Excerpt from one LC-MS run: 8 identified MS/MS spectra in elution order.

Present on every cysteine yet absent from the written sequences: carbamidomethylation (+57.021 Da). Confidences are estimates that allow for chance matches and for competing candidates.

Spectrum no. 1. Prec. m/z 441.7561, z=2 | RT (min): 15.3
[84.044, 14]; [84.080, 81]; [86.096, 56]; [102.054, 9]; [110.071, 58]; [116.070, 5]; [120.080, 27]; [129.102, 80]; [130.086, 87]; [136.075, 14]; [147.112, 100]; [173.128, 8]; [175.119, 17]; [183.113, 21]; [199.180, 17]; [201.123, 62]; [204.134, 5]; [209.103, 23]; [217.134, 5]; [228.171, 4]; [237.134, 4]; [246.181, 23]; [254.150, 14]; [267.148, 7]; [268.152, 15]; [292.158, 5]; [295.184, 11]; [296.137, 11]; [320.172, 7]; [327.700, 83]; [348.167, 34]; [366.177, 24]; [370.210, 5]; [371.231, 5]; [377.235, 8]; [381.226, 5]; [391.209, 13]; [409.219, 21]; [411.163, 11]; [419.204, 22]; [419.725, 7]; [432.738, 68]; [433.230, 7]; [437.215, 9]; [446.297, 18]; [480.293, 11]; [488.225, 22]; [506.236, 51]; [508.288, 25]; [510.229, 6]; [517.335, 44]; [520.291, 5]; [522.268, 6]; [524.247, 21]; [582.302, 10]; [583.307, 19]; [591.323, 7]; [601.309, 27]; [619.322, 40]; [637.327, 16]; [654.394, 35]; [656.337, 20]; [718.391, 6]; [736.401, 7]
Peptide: EVHASLVK
Posterior probability: 99%
Next best: n/a
Explained peaks:
m/z 84.044: imm. E-H2O
m/z 84.080: imm. K-NH3
m/z 86.096: imm. L/I
m/z 102.054: a(1)
m/z 110.071: imm. H
m/z 129.102: y(1)-H2O
m/z 130.086: y(1)-NH3
m/z 147.112: y(1)
m/z 201.123: a(2)
m/z 209.103: int(HA)
m/z 228.171: y(2)-H2O
m/z 237.134: int(VH)
m/z 246.181: y(2)
m/z 296.137: int(HAS)
m/z 327.700: y(6)²⁺
m/z 348.167: b(3)-H2O
m/z 366.177: b(3)
m/z 371.231: int(ASLV)
m/z 377.235: y(7)²⁺
m/z 409.219: a(4)
m/z 419.204: b(4)-H2O
m/z 437.215: b(4)
m/z 446.297: y(4)
m/z 506.236: b(5)-H2O
m/z 517.335: y(5)
m/z 524.247: b(5)
m/z 619.322: b(6)-H2O
m/z 637.327: b(6)
m/z 654.394: y(6)
m/z 718.391: b(7)-H2O
m/z 736.401: b(7)

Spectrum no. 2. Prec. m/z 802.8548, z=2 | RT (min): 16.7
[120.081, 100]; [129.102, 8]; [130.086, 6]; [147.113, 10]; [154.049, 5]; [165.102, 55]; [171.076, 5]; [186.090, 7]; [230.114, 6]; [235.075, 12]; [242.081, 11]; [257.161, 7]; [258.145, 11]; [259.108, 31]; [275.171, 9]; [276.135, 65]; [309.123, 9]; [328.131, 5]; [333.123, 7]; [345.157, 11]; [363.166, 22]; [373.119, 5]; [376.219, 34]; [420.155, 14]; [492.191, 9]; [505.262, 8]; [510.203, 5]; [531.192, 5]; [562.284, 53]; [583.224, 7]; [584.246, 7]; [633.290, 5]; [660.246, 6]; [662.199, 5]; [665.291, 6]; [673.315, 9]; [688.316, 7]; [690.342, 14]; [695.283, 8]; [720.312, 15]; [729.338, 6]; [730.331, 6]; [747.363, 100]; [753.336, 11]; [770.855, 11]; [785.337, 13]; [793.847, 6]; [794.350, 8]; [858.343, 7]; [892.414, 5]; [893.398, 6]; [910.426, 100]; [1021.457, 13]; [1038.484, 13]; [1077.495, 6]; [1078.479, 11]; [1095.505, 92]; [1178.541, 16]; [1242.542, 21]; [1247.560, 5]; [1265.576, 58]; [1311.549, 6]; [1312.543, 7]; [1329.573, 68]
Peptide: FQSM[Oxidation]GQYGQGETQK
Posterior probability: 99%
Next best: n/a
Explained peaks:
m/z 120.081: imm. F
m/z 129.102: y(1)-H2O
m/z 130.086: y(1)-NH3
m/z 147.113: y(1)
m/z 230.114: int(TQ)
m/z 235.075: int(SM[Oxidation])
m/z 257.161: y(2)-H2O
m/z 258.145: y(2)-NH3
m/z 259.108: b(2)-NH3
m/z 275.171: y(2)
m/z 276.135: b(2)
m/z 333.123: int(M[Oxidation]GQ)
m/z 345.157: b(3)-H2O
m/z 363.166: b(3)
m/z 376.219: y(3)
m/z 420.155: int(QSM[Oxidation]G)
m/z 492.191: b(4)-H2O
m/z 505.262: y(4)
m/z 510.203: b(4)
m/z 562.284: y(5)
m/z 633.290: y(12)-CH4SO²⁺
m/z 665.291: y(12)²⁺
m/z 673.315: y(6)-NH3
m/z 690.342: y(6)
m/z 695.283: b(6)
m/z 720.312: y(13)-H2O²⁺
m/z 730.331: y(7)-NH3
m/z 747.363: y(7)
m/z 770.855: parent-CH4SO²⁺
m/z 793.847: parent-H2O²⁺
m/z 794.350: b(7)-CH4SO
m/z 858.343: b(7)
m/z 892.414: y(8)-H2O
m/z 893.398: y(8)-NH3
m/z 910.426: y(8)
m/z 1021.457: y(9)-NH3
m/z 1038.484: y(9)
m/z 1077.495: y(10)-H2O
m/z 1078.479: y(10)-NH3
m/z 1095.505: y(10)
m/z 1178.541: y(11)-CH4SO
m/z 1242.542: y(11)
m/z 1265.576: y(12)-CH4SO
m/z 1329.573: y(12)

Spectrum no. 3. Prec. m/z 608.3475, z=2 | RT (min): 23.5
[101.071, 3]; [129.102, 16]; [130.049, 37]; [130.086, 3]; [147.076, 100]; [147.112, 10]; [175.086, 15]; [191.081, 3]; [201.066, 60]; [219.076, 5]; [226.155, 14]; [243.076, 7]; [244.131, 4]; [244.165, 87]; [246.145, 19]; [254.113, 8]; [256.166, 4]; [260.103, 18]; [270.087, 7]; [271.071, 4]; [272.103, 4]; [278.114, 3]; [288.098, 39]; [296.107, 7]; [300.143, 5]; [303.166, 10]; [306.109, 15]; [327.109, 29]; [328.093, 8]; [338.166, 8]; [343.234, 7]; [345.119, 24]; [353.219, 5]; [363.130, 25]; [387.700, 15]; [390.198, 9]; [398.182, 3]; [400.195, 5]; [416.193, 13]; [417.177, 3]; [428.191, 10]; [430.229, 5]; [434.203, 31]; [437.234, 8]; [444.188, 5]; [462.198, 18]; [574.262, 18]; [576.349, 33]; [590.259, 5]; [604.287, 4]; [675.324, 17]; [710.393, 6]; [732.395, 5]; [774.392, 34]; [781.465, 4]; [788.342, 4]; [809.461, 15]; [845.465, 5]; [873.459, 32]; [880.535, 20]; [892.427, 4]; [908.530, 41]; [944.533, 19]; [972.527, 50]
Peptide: RM[Oxidation]SNVAVVVPK
Posterior probability: 99%
Next best: n/a
Explained peaks:
m/z 129.102: y(1)-H2O
m/z 130.086: y(1)-NH3
m/z 147.112: y(1)
m/z 226.155: y(2)-H2O
m/z 244.165: y(2)
m/z 338.166: b(6)²⁺
m/z 343.234: y(3)
m/z 387.700: b(7)²⁺
m/z 437.234: b(8)²⁺
m/z 576.349: parent-CH4SO²⁺
m/z 604.287: b(5)
m/z 675.324: b(6)
m/z 710.393: b(7)-CH4SO
m/z 774.392: b(7)
m/z 809.461: b(8)-CH4SO
m/z 845.465: a(8)
m/z 873.459: b(8)
m/z 908.530: b(9)-CH4SO
m/z 944.533: a(9)
m/z 972.527: b(9)

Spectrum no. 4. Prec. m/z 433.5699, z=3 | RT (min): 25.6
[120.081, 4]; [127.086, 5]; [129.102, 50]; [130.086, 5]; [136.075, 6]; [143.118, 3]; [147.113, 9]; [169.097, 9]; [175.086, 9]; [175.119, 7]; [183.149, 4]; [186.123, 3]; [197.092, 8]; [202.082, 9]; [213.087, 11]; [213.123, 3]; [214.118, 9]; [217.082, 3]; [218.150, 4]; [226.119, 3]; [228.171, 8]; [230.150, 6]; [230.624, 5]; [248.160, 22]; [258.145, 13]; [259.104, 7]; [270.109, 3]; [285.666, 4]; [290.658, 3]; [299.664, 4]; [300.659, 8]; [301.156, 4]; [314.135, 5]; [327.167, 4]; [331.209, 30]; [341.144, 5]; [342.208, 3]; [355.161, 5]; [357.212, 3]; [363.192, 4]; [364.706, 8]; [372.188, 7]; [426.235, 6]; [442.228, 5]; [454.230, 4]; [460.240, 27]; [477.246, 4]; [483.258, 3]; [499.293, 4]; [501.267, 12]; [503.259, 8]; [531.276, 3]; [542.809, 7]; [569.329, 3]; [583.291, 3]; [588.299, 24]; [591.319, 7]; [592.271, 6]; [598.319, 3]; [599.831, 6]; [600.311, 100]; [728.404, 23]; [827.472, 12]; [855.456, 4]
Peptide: TDKVGPIGAPDTK
Posterior probability: 99%
Next best: n/a
Explained peaks:
m/z 129.102: y(1)-H2O
m/z 130.086: y(1)-NH3
m/z 147.113: y(1)
m/z 217.082: b(2)
m/z 226.119: int(GAP)
m/z 230.150: y(2)-H2O
m/z 230.624: y(4)²⁺
m/z 248.160: y(2)
m/z 290.658: b(6)-H2O²⁺
m/z 299.664: b(6)²⁺
m/z 314.135: int(PDT)
m/z 327.167: b(3)-H2O
m/z 341.144: int(GAPD)
m/z 426.235: b(4)-H2O
m/z 442.228: y(4)-H2O
m/z 460.240: y(4)
m/z 483.258: b(5)-H2O
m/z 501.267: b(5)
m/z 531.276: y(5)
m/z 588.299: y(6)
m/z 598.319: b(6)
m/z 855.456: y(9)
Probable co-eluting peptide: VNSGLVKPGDVGR [z=3] - y(1) 175.119, b(2) 214.118, y(3) 331.209, y(5) 503.259, y(6) 600.311, y(7) 728.404, y(8) 827.472

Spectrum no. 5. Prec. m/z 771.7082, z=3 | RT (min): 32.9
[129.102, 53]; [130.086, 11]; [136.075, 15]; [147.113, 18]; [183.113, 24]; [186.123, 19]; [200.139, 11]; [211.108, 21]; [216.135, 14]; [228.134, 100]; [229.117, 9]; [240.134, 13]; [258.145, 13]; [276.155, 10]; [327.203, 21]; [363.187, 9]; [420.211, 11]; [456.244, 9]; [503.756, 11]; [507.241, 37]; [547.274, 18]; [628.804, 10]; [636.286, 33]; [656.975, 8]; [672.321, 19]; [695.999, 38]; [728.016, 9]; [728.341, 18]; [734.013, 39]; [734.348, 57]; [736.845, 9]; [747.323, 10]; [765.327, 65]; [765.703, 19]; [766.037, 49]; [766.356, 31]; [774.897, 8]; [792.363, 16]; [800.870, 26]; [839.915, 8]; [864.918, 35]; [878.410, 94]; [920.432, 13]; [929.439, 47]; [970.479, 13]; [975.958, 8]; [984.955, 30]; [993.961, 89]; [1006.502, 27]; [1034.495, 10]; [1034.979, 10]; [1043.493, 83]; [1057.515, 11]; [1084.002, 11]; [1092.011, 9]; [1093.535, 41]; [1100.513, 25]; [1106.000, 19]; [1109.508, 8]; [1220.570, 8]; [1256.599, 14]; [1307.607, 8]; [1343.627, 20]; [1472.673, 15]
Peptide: LNVEEKQESYSKLEESGSEK
Posterior probability: 99%
Next best: n/a
Explained peaks:
m/z 129.102: y(1)-H2O
m/z 130.086: y(1)-NH3
m/z 136.075: imm. Y
m/z 147.113: y(1)
m/z 200.139: a(2)
m/z 211.108: b(2)-NH3
m/z 216.135: int(SK)
m/z 228.134: b(2)
m/z 229.117: int(VE)
m/z 258.145: y(2)-H2O
m/z 276.155: y(2)
m/z 327.203: b(3)
m/z 363.187: y(3)
m/z 420.211: y(4)
m/z 456.244: b(4)
m/z 503.756: y(9)²⁺
m/z 507.241: y(5)
m/z 547.274: y(10)²⁺
m/z 628.804: y(11)²⁺
m/z 636.286: y(6)
m/z 672.321: y(12)²⁺
m/z 695.999: y(18)³⁺
m/z 734.013: y(19)³⁺
m/z 734.348: y(19)³⁺ iso1
m/z 736.845: y(13)²⁺
m/z 747.323: y(7)-H2O
m/z 765.327: y(7)
m/z 765.703: parent-H2O³⁺
m/z 766.037: parent-NH3³⁺
m/z 774.897: b(13)²⁺
m/z 792.363: y(14)-NH3²⁺
m/z 800.870: y(14)²⁺
m/z 864.918: y(15)²⁺
m/z 878.410: y(8)
m/z 920.432: y(16)-H2O²⁺
m/z 929.439: y(16)²⁺
m/z 970.479: b(8)
m/z 975.958: b(17)²⁺
m/z 984.955: y(17)-H2O²⁺
m/z 993.961: y(17)²⁺
m/z 1006.502: y(9)
m/z 1034.495: y(18)-H2O²⁺
m/z 1034.979: y(18)-NH3²⁺
m/z 1043.493: y(18)²⁺
m/z 1057.515: b(9)
m/z 1084.002: b(19)²⁺
m/z 1092.011: y(19)-NH3²⁺
m/z 1093.535: y(10)
m/z 1100.513: y(19)²⁺
m/z 1220.570: b(10)
m/z 1256.599: y(11)
m/z 1307.607: b(11)
m/z 1343.627: y(12)
m/z 1472.673: y(13)

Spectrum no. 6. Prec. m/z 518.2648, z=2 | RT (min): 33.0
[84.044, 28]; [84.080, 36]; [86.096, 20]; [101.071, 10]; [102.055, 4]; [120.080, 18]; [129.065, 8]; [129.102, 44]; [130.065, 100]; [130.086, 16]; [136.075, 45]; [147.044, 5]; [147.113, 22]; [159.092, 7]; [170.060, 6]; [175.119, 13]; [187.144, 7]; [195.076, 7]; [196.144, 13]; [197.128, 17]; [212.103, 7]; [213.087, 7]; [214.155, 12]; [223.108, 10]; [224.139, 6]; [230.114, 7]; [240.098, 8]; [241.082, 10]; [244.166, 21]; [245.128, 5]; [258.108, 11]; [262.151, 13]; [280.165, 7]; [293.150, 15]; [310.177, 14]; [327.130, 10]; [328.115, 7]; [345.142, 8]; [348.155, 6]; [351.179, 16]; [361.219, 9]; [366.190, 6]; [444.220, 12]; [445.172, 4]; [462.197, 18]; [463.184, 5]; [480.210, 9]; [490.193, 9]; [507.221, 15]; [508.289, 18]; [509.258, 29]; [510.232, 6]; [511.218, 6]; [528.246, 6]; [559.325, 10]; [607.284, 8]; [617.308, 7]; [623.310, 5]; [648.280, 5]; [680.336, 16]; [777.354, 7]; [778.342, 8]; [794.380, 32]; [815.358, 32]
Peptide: QLNGDFVSR
Posterior probability: 99%
Next best: n/a
Explained peaks:
m/z 84.044: imm. Q-NH3
m/z 86.096: imm. L/I
m/z 101.071: a(1)
m/z 120.080: imm. F
m/z 175.119: y(1)
m/z 214.155: a(2)
m/z 224.139: b(2)-H2O
m/z 262.151: y(2)
m/z 361.219: y(3)
m/z 508.289: y(4)
m/z 509.258: parent-H2O²⁺
m/z 510.232: b(5)-H2O
m/z 511.218: b(5)-NH3
m/z 528.246: b(5)
m/z 623.310: y(5)
m/z 680.336: y(6)
m/z 777.354: y(7)-NH3
m/z 794.380: y(7)

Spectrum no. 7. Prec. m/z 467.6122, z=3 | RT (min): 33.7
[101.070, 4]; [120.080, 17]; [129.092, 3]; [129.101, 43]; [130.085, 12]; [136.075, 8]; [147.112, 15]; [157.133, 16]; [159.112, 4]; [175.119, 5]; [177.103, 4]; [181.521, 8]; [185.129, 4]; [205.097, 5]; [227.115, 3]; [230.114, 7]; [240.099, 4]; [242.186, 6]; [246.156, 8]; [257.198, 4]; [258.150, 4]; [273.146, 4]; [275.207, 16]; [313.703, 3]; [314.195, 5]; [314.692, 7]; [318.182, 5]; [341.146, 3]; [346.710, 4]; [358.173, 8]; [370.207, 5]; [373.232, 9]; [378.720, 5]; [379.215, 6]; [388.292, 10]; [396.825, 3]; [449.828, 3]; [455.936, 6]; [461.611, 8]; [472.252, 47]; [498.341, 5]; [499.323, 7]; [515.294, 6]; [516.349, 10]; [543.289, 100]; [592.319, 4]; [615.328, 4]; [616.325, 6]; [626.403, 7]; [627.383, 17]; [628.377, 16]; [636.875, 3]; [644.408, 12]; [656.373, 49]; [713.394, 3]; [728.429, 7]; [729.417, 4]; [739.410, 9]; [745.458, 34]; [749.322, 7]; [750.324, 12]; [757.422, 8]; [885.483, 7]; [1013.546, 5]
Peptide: SRIDALTQQIKK
Posterior probability: 99%
Next best: n/a
Explained peaks:
m/z 101.070: imm. Q
m/z 129.101: y(1)-H2O
m/z 130.085: y(1)-NH3
m/z 147.112: y(1)
m/z 157.133: int(AL-CO)
m/z 185.129: int(AL)
m/z 227.115: b(2)-NH3
m/z 230.114: int(TQ)
m/z 242.186: int(IK)
m/z 257.198: y(2)-H2O
m/z 275.207: y(2)
m/z 314.195: y(5)-NH3²⁺
m/z 358.173: int(TQQ)
m/z 370.207: b(7)-H2O²⁺
m/z 373.232: y(6)²⁺
m/z 379.215: b(7)²⁺
m/z 388.292: y(3)
m/z 461.611: parent-H2O³⁺
m/z 472.252: b(4)
m/z 498.341: y(4)-H2O
m/z 499.323: y(4)-NH3
m/z 515.294: a(5)
m/z 516.349: y(4)
m/z 543.289: b(5)
m/z 627.383: y(5)-NH3
m/z 628.377: a(6)
m/z 644.408: y(5)
m/z 656.373: b(6)
m/z 728.429: y(6)-NH3
m/z 739.410: b(7)-H2O
m/z 745.458: y(6)
m/z 757.422: b(7)
m/z 885.483: b(8)
m/z 1013.546: b(9)

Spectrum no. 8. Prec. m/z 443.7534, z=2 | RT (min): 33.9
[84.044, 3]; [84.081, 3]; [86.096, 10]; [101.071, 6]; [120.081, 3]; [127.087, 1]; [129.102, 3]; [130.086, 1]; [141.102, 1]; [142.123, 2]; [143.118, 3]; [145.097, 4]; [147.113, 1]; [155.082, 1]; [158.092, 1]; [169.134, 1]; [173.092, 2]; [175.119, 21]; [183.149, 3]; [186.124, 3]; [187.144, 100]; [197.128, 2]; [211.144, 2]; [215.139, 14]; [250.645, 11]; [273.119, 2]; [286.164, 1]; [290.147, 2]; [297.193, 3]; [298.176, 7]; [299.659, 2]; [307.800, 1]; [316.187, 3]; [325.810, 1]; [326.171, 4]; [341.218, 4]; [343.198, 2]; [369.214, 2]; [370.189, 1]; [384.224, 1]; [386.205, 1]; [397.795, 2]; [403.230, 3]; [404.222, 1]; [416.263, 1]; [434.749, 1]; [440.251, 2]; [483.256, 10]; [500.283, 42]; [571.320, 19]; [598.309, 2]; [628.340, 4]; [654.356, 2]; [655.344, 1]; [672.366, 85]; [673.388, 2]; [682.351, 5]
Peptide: TLTAPLDR
Posterior probability: 99%
Next best: n/a
Explained peaks:
m/z 86.096: imm. L/I
m/z 145.097: int(TA-CO)
m/z 155.082: int(TA-H2O)
m/z 158.092: y(1)-NH3
m/z 173.092: int(TA)
m/z 175.119: y(1)
m/z 183.149: int(PL-CO)
m/z 187.144: a(2)
m/z 197.128: b(2)-H2O
m/z 211.144: int(PL)
m/z 215.139: b(2)
m/z 250.645: y(4)²⁺
m/z 273.119: y(2)-NH3
m/z 286.164: y(5)²⁺
m/z 290.147: y(2)
m/z 298.176: b(3)-H2O
m/z 316.187: b(3)
m/z 326.171: int(PLD)
m/z 369.214: b(4)-H2O
m/z 384.224: y(7)-H2O²⁺
m/z 386.205: y(3)-NH3
m/z 403.230: y(3)
m/z 434.749: parent-H2O²⁺
m/z 483.256: y(4)-NH3
m/z 500.283: y(4)
m/z 571.320: y(5)
m/z 654.356: y(6)-H2O
m/z 655.344: y(6)-NH3
m/z 672.366: y(6)

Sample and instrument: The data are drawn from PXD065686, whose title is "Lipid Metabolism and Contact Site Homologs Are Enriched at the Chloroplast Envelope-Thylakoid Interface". The origin of the sample is Lathyrus oleraceus. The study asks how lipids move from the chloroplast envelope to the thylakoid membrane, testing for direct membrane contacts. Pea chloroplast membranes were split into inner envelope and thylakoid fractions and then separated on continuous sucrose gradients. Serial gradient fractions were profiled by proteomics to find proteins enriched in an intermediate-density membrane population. Conditions of this sample: material: chloroplast membrane fraction; extract: sucrose gradient membrane fraction, in-gel tryptic digest. Proteins were digested with trypsin. Instrument = Orbitrap Eclipse.